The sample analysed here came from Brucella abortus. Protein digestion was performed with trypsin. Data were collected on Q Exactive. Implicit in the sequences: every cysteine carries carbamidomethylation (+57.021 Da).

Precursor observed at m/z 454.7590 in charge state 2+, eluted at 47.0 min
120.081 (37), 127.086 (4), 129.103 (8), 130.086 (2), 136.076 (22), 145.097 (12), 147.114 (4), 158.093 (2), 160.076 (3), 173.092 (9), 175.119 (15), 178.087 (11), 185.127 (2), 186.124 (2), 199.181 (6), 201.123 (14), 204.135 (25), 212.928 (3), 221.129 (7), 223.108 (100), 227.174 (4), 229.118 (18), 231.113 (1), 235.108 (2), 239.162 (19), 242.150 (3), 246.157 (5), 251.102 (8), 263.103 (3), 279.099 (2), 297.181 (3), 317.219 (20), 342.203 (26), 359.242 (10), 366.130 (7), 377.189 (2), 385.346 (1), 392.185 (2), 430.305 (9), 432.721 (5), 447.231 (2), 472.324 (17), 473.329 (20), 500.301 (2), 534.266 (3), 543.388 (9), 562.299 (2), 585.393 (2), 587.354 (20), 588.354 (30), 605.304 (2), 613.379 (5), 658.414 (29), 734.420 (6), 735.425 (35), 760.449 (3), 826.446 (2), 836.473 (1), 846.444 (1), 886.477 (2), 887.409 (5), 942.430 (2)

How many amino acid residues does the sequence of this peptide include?
Residues: 8.

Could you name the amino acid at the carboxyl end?
The residue is lysine (K).

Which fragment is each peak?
[(147.114, "y1 +K"), (204.135, "y2 +G"), (317.219, "y3 +I"), (430.305, "y4 +L"), (543.388, "y5 +I"), (658.414, "y6 +D"), (251.102, "b2 +SY"), (366.130, "b3 +D"), (129.103, "y1-H2O"), (130.086, "y1-NH3"), (186.124, "y2-H2O"), (223.108, "a2"), (342.203, "internal DIL"), (392.185, "internal YDI"), (136.076, "immonium Y")]

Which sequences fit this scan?
SYDILIGK
Probability correct: 99%
Other possibilities: none